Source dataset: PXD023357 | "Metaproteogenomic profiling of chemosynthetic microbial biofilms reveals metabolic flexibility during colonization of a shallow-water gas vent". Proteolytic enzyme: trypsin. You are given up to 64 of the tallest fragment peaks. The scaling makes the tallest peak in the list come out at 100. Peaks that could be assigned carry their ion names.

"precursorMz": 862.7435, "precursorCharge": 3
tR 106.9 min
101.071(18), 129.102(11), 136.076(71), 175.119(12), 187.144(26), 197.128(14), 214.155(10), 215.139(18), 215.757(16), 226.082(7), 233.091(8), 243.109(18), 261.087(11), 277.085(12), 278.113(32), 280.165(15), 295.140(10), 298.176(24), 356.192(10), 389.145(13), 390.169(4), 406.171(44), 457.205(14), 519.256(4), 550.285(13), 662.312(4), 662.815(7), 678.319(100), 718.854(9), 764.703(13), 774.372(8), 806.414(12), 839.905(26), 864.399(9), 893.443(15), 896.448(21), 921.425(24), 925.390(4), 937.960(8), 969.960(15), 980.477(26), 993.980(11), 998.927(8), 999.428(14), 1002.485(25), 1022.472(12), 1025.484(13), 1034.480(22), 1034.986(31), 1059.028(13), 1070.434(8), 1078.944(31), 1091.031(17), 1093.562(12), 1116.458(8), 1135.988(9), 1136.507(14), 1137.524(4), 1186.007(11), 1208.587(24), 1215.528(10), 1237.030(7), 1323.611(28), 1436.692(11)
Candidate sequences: unidentified